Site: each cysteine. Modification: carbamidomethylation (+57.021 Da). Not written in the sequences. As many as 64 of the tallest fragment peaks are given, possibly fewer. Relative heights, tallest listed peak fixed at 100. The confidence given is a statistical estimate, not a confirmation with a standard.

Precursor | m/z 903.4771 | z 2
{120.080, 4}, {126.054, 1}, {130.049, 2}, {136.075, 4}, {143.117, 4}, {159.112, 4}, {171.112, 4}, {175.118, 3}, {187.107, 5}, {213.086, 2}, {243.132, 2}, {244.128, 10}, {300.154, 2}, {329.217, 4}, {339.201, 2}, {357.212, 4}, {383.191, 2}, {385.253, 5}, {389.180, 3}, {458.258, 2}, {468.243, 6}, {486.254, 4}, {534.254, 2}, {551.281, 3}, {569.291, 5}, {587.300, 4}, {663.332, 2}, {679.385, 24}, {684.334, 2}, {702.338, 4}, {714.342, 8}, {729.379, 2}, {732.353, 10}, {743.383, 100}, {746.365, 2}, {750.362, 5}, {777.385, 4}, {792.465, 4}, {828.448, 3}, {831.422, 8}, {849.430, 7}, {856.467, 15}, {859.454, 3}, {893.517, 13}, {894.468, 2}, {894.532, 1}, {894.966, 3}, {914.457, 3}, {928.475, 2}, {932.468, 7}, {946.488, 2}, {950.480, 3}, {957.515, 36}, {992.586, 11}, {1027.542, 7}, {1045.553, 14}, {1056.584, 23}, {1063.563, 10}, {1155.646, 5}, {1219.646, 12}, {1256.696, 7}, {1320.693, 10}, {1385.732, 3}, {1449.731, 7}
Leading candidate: SVGLETYVTIPNM[Oxidation]PIR [almost certain, 99%]
Mods: oxidation on M13
Order taken from the database: S1-V2, P11-M13, P14-I15
Fragment annotation:
imm. Y: 136.08
int(GL-CO): 143.12
a2: 159.11
int(GL): 171.11
y1: 175.12
b2: 187.11
int(LE): 243.13
b3: 244.13
int(GLE): 300.15
a4: 329.22
b4-H2O: 339.20
b4: 357.21
y3: 385.25
a5: 458.26
b5-H2O: 468.24
b5: 486.25
b6-H2O: 569.29
b6: 587.30
y6-CH4SO: 679.39
b7-H2O: 732.35
y6: 743.38
b7: 750.36
y7-CH4SO: 792.47
b8-H2O: 831.42
b8: 849.43
y7: 856.47
y8-CH4SO: 893.52
parent-H2O++: 894.47
parent-NH3++: 894.97
b9-H2O: 932.47
b9: 950.48
y8: 957.52
y9-CH4SO: 992.59
b10-H2O: 1045.55
y9: 1056.58
b10: 1063.56
y10-CH4SO: 1155.65
y10: 1219.65
y11-CH4SO: 1256.70
y11: 1320.69
y12-CH4SO: 1385.73
y12: 1449.73

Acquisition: This sample is of Homo sapiens origin. The fragmentation method was HCD.